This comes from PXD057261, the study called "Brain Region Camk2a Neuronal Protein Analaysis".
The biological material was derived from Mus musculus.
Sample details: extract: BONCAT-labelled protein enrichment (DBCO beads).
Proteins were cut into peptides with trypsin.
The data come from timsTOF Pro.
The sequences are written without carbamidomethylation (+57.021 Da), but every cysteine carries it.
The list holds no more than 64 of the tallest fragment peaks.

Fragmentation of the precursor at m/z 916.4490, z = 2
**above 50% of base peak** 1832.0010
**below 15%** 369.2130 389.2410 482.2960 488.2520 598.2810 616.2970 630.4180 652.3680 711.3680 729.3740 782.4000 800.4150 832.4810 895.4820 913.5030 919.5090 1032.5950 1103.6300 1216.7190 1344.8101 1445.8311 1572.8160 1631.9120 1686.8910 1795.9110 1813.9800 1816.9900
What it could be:
1. (fo)-AIGVLTSGGDAQGM(ox)NAAVR (0.35)
2. none of these (0.65)
Observed mass: 1830.883 Da
Peak identities:
* 369.2130 = b4
* 482.2960 = b5
* 652.3680 = b7-H2O